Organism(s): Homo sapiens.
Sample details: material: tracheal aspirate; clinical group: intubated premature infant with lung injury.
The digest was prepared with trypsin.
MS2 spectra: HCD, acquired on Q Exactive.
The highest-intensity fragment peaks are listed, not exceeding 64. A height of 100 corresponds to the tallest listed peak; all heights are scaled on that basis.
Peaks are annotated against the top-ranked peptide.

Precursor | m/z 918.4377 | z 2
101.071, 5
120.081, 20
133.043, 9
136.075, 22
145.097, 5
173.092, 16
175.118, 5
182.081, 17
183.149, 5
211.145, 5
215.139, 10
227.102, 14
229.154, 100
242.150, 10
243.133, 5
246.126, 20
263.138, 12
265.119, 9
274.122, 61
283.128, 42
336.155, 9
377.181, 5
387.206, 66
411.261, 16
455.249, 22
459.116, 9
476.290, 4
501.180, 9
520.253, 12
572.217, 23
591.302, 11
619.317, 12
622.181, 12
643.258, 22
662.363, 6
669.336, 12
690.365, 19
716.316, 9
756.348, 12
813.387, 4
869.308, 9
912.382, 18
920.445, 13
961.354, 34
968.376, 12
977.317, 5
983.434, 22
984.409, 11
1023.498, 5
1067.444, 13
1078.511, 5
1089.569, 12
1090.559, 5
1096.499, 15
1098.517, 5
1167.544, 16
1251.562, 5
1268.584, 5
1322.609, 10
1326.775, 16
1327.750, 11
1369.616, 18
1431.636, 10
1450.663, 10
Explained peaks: 101.071 imm. Q, 133.043 a(1), 136.075 imm. Y, 182.081 y(1), 246.126 a(2), 265.119 y(2)-H2O, 274.122 b(2), 283.128 y(2), 336.155 y(3)-H2O, 387.206 b(3), 669.336 b(6), 813.387 b(8), 1167.544 y(11), 1369.616 b(13), 1431.636 y(14)-H2O
First choice: C[+57.0215]LLPGQSGPLC[+57.0215]DALATY
Reliability: very likely, 90%
Mods: carbamidomethylation on C1 and carbamidomethylation on C11; Chemical formula: C79H126N20O26S2; Theoretical neutral mass: 1834.8594 Da; Mass error: +0.8 ppm; Intensity explained: 33%; Backbone bonds with an ion: 7 of 16; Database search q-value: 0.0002; Protein: IgGFc-binding protein (FCGBP, Q9Y6R7); Taxon: Homo sapiens; Precursor neutral mass: 1834.861 Da; Specificity: one end was not made by the enzyme